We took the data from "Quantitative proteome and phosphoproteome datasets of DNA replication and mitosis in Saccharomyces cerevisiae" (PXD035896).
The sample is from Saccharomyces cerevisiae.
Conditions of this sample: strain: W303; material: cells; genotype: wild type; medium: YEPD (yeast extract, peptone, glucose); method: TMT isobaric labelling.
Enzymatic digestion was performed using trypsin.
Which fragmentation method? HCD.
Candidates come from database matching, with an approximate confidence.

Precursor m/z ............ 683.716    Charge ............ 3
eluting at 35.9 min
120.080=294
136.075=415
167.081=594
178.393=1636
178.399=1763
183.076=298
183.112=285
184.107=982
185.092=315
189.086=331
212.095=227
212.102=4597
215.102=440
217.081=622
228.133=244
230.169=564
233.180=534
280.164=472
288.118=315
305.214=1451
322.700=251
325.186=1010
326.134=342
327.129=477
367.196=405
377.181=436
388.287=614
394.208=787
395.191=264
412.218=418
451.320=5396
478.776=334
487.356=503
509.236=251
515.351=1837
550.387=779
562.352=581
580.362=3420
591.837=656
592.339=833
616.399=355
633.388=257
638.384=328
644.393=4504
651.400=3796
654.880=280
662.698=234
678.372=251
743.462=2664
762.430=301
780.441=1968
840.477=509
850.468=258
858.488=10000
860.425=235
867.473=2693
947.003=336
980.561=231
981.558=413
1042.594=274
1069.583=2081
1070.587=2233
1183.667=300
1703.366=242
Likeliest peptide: (+304.21)-PIEVDPNLSEAEK(+304.21)
ID confidence: very high, 99%
Formula: C78[13C]14H151N17[15N]4O30
Intensity explained: 77%
Backbone bonds with an ion: 10 of 12
Species: Saccharomyces cerevisiae
Peak assignments: 184.107: internal PN-CO; 189.086: internal SE-CO; 212.102: internal PN; 215.102: internal VD; 217.081: internal SE; 228.133: internal NL; 288.118: internal SEA; 305.214: tag ion; 325.186: internal PNL; 327.129: internal DPN; 412.218: internal PNLS; 451.320: y1; 487.356: a2; 515.351: b2; 562.352: y2-H2O; 580.362: y2; 616.399: a3; 633.388: y3-H2O; 644.393: b3; 651.400: y3; 743.462: b4; 762.430: y4-H2O; 780.441: y4; 840.477: b5-H2O; 858.488: b5; 867.473: y5; 980.561: y6; 1069.583: b7; 1070.587: b7 M+1